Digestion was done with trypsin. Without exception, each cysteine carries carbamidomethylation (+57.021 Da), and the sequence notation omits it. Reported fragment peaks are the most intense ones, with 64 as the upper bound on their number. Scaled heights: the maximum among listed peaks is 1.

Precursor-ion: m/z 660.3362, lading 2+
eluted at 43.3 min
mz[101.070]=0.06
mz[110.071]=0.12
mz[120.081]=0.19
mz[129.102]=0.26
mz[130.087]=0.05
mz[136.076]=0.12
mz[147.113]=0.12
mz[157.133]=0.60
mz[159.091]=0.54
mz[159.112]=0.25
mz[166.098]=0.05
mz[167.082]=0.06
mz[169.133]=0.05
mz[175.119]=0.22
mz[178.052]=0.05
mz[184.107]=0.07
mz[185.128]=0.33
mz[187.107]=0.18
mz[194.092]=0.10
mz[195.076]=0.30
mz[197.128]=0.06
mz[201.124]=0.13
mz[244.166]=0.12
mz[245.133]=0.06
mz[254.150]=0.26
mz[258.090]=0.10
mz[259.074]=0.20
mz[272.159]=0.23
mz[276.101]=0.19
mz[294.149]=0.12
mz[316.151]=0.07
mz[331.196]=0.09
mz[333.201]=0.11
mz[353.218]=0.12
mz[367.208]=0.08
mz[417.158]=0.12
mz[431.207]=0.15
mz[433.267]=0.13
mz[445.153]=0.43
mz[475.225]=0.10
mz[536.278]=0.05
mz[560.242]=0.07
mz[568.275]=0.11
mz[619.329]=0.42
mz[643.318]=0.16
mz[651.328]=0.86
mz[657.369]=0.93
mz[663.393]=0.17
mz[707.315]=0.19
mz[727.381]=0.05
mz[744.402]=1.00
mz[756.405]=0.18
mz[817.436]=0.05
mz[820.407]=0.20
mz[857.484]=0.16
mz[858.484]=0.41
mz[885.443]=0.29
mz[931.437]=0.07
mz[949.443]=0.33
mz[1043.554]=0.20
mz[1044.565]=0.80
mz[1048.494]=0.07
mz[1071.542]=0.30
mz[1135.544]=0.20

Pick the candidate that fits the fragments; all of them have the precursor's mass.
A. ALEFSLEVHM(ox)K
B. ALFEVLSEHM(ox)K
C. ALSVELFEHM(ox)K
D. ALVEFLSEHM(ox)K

Candidate C, ALSVELFEHM(ox)K. The counts of b and y ions that match are 6 for A, 7 for B, 13 for C and 7 for D.

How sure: 99%
Labelled peaks: 651.328 -> precursor-H2O++ | 157.133 -> a2 | 185.128 -> b2 | 949.443 -> y7 | 1071.542 -> y9-CH4SO | 885.443 -> y7-CH4SO | 129.102 -> y1-H2O | 254.150 -> b3-H2O | 272.159 -> b3 | 820.407 -> y6 | 1135.544 -> y9 | 120.081 -> imm(F) | 707.315 -> y5 | 756.405 -> y6-CH4SO | 643.318 -> y5-CH4SO | 431.207 -> y3 | 294.149 -> y2 | 353.218 -> b4-H2O | 244.166 -> a3 | 110.071 -> imm(H) | 147.113 -> y1 | 568.275 -> y9++ | 475.225 -> y7++ | 367.208 -> y3-CH4SO | 931.437 -> y7-H2O | 1048.494 -> y8 | 316.151 -> internal SVE | 560.242 -> y4 | 536.278 -> y9-CH4SO++ | 130.087 -> y1-NH3
Looks chimeric with: QM(ox)WLSPNGTIR (2+), giving 175.119 -> y1 | 276.101 -> b2 | 657.369 -> y6 | 744.402 -> y7 | 857.484 -> y8 | 1043.554 -> y9